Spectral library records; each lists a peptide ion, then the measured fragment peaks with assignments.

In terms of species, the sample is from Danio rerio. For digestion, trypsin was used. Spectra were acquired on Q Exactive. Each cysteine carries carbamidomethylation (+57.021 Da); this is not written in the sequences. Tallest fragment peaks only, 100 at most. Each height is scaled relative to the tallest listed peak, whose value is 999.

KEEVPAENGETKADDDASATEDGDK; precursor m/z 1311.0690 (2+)
183.149 151
217.024 91
240.134 229 b2-H2O
258.145 225 b2
259.091 105 int EE
298.140 94 int PAE
308.088 892
319.160 467 y3
358.159 130 int EEV
369.176 82 b3-H2O
387.186 130 b3
434.186 314 y4
458.260 318 a4
468.246 152 b4-H2O
486.255 677 b4
563.229 167 y5
654.346 113 b6
657.357 132
664.277 323 y6
732.423 125
735.311 209 y7
745.456 86
762.413 93
777.387 79
778.387 126
783.392 244 b7
796.384 189
822.339 273 y8
826.415 181
827.395 152
836.507 224
875.382 81 y9-H2O
882.429 103
893.384 556 y9
897.431 130 b8
898.419 80
916.506 194
922.465 136
938.489 89
965.456 92
997.438 89
1004.528 121
1008.407 353 y10
1013.464 106
1059.427 95 y21-H2O^2+
1059.940 205 y21-NH3^2+
1068.445 840 y21^2+
1083.494 183 b10
1084.480 85
1117.981 181 y22^2+
1123.435 337 y11
1128.482 195
1149.537 246
1151.989 267 b22^2+
1171.512 87 b23-H2O^2+
1182.516 139 y23^2+
1184.536 136 b11
1220.533 96
1238.024 274 b24^2+
1238.496 535 y24-NH3^2+
1239.483 154
1243.709 506
1245.688 121
1246.582 143
1247.015 199 y24^2+
1247.546 350
1248.587 86
1265.681 191
1266.641 302
1267.609 180
1268.644 151
1293.058 116
1293.544 281
1294.587 77
1302.073 468 p-H2O^2+
1302.565 999 p-NH3^2+
1365.667 102 b13-H2O
1383.671 79 b13
1437.591 146 y14
1493.735 118
1494.716 90
1498.698 210 b14
1538.651 224 y15
1613.730 182 b15
1706.712 80 y17-H2O
1724.703 185 y17
1728.770 257 b16
1729.752 184
1799.776 85 b17
1800.775 131 b17 M+1
1817.730 207
1821.687 91
1838.728 206 y18
1957.818 78
1989.782 125
2117.863 117 y21-H2O
2118.843 194 y21-NH3
2119.873 99
2135.878 723 y21
2303.959 119
Probability correct: 0.99

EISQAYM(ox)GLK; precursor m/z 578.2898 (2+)
84.045 281 imm E-H2O
84.081 641 imm K-NH3
86.097 947 imm L/I
87.056 137
88.039 54
101.071 238 imm Q
102.055 222 a1
102.091 150
105.066 121
110.071 351
112.050 78
112.087 67
115.086 61
120.081 530
129.065 159
129.102 760 y1-H2O
130.086 248 y1-NH3
136.075 813 imm Y
143.117 61
147.112 396 y1
155.117 53
158.092 65
162.090 76
170.117 58
171.112 142
173.091 53
173.128 96
175.118 543
181.060 96
187.107 124
187.143 56
193.096 89
197.128 359
198.087 83
199.107 63
201.122 89
202.106 77
204.133 73
207.112 791
215.102 59
215.138 999 a2
216.097 233
219.116 239
225.122 100 b2-H2O
226.154 65
227.102 85
230.149 54
233.090 60
234.144 108
235.107 183
243.133 126 b2
244.091 79
244.165 168
247.109 261
251.149 75
258.144 70
265.117 98
272.171 162
278.113 86
283.143 76
287.134 56 int SQA
288.201 68
294.145 61
312.152 100 b3-H2O
317.217 135 y3
339.201 75
346.178 223
352.151 58
400.253 63 y4-CH4SO
421.255 53
439.704 61
457.216 118
464.254 114 y4
510.221 54
521.256 646
545.797 55
546.298 60
555.740 96
563.319 118 y5-CH4SO
568.753 65
570.253 161
627.316 147 y5
634.355 203 y6-CH4SO
636.776 57
647.278 85
670.310 65
683.408 211
698.352 300 y6
718.313 99
736.281 57
745.381 67
783.393 74
809.378 83 y7-NH3
849.446 279 y8-CH4SO
855.484 61
882.448 72
895.393 56
913.437 255 y8
954.423 136
982.416 61
Probability correct: 0.99

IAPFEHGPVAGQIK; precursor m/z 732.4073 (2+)
101.071 105 imm Q
102.055 65 imm E
110.072 161 imm H
120.081 56 imm F
129.066 66
129.102 381 y1-H2O
130.086 156 y1-NH3
136.075 83
147.113 325 y1
157.097 47
157.134 95 a2
167.081 138
173.128 67
175.119 60
180.101 46
183.149 45
185.092 148
185.128 65 b2
197.128 41
201.123 119
211.144 62
215.139 257
217.082 42
217.132 144
229.117 97
231.097 53
240.098 64
242.149 69
243.133 156
245.076 132
245.126 118
256.165 41
257.124 79 int AGQ
257.160 47
258.144 64
260.197 124 y2
261.126 116
261.157 73
266.149 530
275.170 55
284.160 231
330.166 48
348.176 41
349.187 60
357.249 358
358.161 87
367.198 121
373.134 43
374.172 119 int PFE
374.245 68
385.208 90
388.254 67 y3
389.257 67
413.202 594
438.270 41
445.276 85 y4
448.256 91
453.762 119 y9^2+
466.265 145
471.338 52
473.311 71
483.233 65
499.286 46 y5-NH3
509.276 58 y10-H2O^2+
510.748 88
511.230 111 int PFEH
514.249 150
516.311 104 y5
518.285 54 y10^2+
532.261 999
568.253 62 int PFEHG
591.817 85 y11^2+
631.832 43 y12-NH3^2+
634.327 76
640.342 757 y12^2+
644.375 76
645.374 185
666.455 77
667.455 292
675.863 146 y13^2+
712.434 176 y7
758.453 51
759.462 72
760.454 48
769.456 401 y8
845.492 87
846.490 143
848.491 46
906.517 252 y9
909.446 44
957.515 57
1020.490 120
1021.481 41
1035.561 87 y10
1133.570 59
1182.610 66 y11
1204.593 58 b12
1219.616 96
1279.683 104 y12
1280.661 49
Probability correct: 0.99